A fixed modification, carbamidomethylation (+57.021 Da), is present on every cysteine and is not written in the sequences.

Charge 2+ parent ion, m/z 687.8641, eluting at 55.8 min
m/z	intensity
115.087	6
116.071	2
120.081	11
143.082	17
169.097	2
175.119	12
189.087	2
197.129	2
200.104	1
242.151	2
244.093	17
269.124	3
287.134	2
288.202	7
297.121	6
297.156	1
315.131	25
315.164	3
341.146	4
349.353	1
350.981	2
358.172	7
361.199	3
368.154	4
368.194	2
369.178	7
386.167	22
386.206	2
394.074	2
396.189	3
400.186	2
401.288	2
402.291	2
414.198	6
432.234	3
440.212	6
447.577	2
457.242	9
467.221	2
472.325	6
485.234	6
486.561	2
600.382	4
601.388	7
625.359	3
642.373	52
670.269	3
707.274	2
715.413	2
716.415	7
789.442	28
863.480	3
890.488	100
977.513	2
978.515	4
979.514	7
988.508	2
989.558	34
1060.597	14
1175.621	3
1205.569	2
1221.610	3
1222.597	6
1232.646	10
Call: AAGDAVTFPLAWR
Reliability: 0.99
Molecular formula: C64H95N17O17; Error: +3.2 ppm; Protein: Apoptosis-inducing factor 3 (AIFM3, Q96NN9); Location: 464-476; Taxon: Homo sapiens; Order taken from the database: P9-L10
Annotated peaks: 175.12 y1 +R, 361.20 y2 +W, 432.23 y3 +A, 642.37 y5 +PL, 789.44 y6 +F, 890.49 y7 +T, 989.56 y8 +V, 1060.60 y9 +A, 1175.62 y10 +D, 1232.65 y11 +G, 143.08 b2 +AA, 200.10 b3 +G, 315.13 b4 +D, 386.17 b5 +A, 485.23 b6 +V, 297.12 b4-H2O, 368.15 b5-H2O, 467.22 b6-H2O, 115.09 a2, 287.13 a4, 358.17 a5, 457.24 a6, 244.09 int AGD, 120.08 F immonium

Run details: Source species: Homo sapiens. Fragmented by HCD.